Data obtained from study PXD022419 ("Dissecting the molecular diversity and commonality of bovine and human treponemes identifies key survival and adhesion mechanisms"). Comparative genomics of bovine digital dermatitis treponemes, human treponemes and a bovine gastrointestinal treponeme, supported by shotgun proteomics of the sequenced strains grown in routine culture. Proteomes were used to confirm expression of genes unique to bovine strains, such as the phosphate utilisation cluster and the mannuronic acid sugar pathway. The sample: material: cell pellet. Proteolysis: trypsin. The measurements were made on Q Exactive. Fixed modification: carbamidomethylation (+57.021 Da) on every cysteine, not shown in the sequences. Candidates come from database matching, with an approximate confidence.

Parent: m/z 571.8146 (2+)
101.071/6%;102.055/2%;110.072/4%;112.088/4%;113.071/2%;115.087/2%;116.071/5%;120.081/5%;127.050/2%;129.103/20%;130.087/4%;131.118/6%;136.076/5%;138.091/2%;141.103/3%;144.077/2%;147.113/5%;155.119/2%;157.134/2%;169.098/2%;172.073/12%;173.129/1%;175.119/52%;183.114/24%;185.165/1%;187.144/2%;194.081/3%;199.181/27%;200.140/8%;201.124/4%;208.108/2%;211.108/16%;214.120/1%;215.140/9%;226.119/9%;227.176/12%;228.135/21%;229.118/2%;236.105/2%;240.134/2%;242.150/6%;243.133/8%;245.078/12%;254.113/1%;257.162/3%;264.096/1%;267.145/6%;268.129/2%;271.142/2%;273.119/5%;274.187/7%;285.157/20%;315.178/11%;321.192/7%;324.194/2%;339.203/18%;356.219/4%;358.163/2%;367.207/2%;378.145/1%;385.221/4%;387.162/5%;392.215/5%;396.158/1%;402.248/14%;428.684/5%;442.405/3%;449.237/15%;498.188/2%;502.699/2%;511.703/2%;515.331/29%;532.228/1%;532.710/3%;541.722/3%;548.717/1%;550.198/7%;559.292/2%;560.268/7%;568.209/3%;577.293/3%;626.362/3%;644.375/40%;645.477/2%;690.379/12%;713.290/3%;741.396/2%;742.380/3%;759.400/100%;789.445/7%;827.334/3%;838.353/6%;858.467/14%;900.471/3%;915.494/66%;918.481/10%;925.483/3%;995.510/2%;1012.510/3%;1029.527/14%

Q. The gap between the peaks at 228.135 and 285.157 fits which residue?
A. Gap of 57.022 observed, consistent with residue mass 57.021 for glycine (G).

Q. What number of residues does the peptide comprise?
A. Length: 10 residues.

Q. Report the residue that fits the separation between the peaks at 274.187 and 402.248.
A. gap=128.061; residue=glutamine (Q); residue mass=128.059

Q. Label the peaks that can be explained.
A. 175.119 is y1, 274.187 is y2, 402.248 is y3, 515.331 is y4, 644.375 is y5, 759.400 is y6, 858.467 is y7, 915.494 is y8, 1029.527 is y9, 228.135 is b2, 285.157 is b3, 385.221 is y3-NH3, 626.362 is y5-H2O, 741.396 is y6-H2O, 742.380 is y6-NH3, 1012.510 is y9-NH3, 211.108 is b2-NH3, 267.145 is b3-H2O, 268.129 is b3-NH3, 200.140 is a2, 257.162 is a3, 144.077 is internal-NG-CO, 172.073 is internal-NG, 215.140 is internal-EI-CO, 242.150 is internal-IQ, 243.133 is internal-EI, 245.078 is internal-DE, 271.142 is internal-NGV, 358.163 is internal-DEI, 101.071 is imm. Q, 102.055 is imm. E, 112.088 is imm. R-NH3

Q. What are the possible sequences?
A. LNGVDEIQVR
Est. probability: 99%